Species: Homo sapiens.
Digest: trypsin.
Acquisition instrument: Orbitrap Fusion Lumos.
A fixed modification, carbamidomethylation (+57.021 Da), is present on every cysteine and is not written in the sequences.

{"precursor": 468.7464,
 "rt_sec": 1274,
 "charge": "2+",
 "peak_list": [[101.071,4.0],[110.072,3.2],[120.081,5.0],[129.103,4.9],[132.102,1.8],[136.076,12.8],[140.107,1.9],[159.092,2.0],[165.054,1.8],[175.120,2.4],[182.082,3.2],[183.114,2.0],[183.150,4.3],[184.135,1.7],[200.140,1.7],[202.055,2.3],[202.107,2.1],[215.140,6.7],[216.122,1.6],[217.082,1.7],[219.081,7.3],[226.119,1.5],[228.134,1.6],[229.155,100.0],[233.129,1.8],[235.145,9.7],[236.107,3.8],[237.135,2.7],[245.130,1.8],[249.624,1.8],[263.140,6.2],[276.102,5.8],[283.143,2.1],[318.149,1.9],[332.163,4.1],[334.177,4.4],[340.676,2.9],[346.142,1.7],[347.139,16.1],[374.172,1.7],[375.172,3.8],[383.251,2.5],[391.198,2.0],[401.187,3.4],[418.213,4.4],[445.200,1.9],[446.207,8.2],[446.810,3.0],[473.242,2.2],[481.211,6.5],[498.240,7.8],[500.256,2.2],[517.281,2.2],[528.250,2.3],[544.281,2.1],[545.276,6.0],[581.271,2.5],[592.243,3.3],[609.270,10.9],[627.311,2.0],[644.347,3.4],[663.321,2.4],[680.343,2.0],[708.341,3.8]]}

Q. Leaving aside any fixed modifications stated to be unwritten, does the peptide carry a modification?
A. Yes. Mods: oxidation on M4.

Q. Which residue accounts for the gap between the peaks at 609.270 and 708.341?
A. Taking the difference yields 99.071, in agreement with valine (V), residue mass 99.068.

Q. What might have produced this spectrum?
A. YVAM[Oxidation]QVPI [99%]

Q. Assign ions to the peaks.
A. [(132.102, "y1"), (229.155, "y2"), (263.140, "b2"), (334.177, "b3"), (481.211, "b4"), (609.270, "b5"), (708.341, "b6"), (245.130, "b2-18"), (545.276, "b5-64"), (592.243, "b5-17"), (235.145, "a2"), (680.343, "a6"), (200.140, "internal-QV-28"), (219.081, "internal-AM[Oxidation]"), (228.134, "internal-QV"), (276.102, "internal-M[Oxidation]Q"), (318.149, "internal-VAM[Oxidation]"), (347.139, "internal-AM[Oxidation]Q"), (375.172, "internal-M[Oxidation]QV"), (446.207, "internal-VAM[Oxidation]Q"), (101.071, "immonium Q"), (136.076, "immonium Y")]

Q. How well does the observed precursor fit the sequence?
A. Calculation gives m/z 468.7466, hence an error of -0.4 ppm.

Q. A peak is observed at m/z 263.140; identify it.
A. The peak at m/z 263.140 comes from b2, that is, the first 2 residues (YV), charge 1+.

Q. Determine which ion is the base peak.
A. m/z 229.155 is y2: the last 2 residues (PI), charge 1+.

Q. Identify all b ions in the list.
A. b2, b3, b4, b5 and b6.